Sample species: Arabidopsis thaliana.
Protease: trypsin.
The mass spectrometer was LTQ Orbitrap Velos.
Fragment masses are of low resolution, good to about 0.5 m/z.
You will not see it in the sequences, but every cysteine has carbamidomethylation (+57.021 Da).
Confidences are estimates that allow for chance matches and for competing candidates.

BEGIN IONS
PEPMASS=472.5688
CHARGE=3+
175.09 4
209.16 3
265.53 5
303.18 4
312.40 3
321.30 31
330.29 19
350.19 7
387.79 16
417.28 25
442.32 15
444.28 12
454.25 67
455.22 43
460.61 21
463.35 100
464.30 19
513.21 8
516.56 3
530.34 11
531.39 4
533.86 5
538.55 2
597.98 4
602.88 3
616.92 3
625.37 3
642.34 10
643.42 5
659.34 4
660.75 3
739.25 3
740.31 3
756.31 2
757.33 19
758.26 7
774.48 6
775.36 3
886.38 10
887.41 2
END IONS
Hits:
1. LMFHINEVCPR | 95%
Modified residues: only the fixed ones
Molecular formula: C62H98N18O16S2
Monoisotopic mass: 1414.6850 Da
Error: -0.3 ppm
Matched intensity: 17%
Bond coverage: 3 of 10
Protein match: Uncharacterized protein T32A11_60 (T32A11_60, Q9M1M7)
Location: 209-219
Protein's organism: Arabidopsis thaliana
Neutral mass: 1414.685 Da
Residues whose order the peaks leave open: L1-H4, N6-P10
Peak identities:
m/z 175.09: y1
m/z 774.48: y6
m/z 387.79: y6++
m/z 444.28: y7++
m/z 642.34: b5
m/z 757.33: y6-NH3
m/z 513.21: y4-H2O or y8++
m/z 643.42: b5 iso1
m/z 758.26: y6-NH3 iso1
m/z 775.36: y6 iso1